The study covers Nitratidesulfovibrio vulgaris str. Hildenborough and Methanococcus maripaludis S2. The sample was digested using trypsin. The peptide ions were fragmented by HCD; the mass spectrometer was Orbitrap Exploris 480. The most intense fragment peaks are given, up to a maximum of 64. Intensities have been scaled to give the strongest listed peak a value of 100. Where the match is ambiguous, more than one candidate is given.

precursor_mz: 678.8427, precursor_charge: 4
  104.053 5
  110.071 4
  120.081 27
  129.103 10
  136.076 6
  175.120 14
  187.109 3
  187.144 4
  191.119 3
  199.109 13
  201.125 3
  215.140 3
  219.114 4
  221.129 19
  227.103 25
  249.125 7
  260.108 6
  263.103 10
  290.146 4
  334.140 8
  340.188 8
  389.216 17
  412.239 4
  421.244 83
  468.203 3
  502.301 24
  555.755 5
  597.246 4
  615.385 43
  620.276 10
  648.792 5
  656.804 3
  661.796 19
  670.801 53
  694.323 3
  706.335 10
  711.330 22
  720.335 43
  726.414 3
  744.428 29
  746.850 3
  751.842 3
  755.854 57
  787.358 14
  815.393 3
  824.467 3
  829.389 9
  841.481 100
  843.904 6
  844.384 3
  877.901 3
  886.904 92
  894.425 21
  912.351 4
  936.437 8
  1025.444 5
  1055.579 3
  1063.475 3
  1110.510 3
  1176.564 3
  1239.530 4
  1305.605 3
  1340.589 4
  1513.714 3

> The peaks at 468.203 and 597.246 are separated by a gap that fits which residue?
Taking the difference yields 129.043, in agreement with glutamate (E), residue mass 129.043.

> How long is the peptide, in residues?
Length: 23 residues.

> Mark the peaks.
175.120 [y1], 290.146 [y2], 389.216 [y3], 502.301 [y4], 615.385 [y5], 744.428 [y6], 841.481 [y7], 421.244 [y7^2+], 1055.579 [y9], 260.108 [b2], 468.203 [b4], 597.246 [b5], 1110.510 [b9], 555.755 [b9^2+], 620.276 [b10^2+], 1340.589 [b11], 670.801 [b11^2+], 720.335 [b12^2+], 755.854 [b13^2+], 829.389 [b14^2+], 886.904 [b15^2+], 936.437 [b16^2+], 726.414 [y6-18], 412.239 [y7-18^2+], 661.796 [b11-18^2+], 711.330 [b12-18^2+], 746.850 [b13-18^2+], 877.901 [b15-18^2+], 191.119 [int. AF-28], 199.109 [int. PE-28], 201.125 [int. TV], 219.114 [int. AF], 227.103 [int. PE], 263.103 [int. FD], 334.140 [int. AFD], 340.188 [int. PEL], 104.053 [imm M], 110.071 [imm H], 120.081 [imm F]

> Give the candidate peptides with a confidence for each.
MQAHELREDETVAFDVPELLVDR
Conf.: confident
Other possibilities: none found

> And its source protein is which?
Thiamine pyrophosphate enzyme domain protein TPP-binding protein (Dvul_0046, A0A0H3A4V7, Nitratidesulfovibrio vulgaris), residues 1 to 23.

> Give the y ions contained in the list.
y1, y2, y3, y4, y5, y6, y7 and y9.

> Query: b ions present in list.
b2, b4, b5, b9, b10, b11, b12, b13, b14, b15 and b16.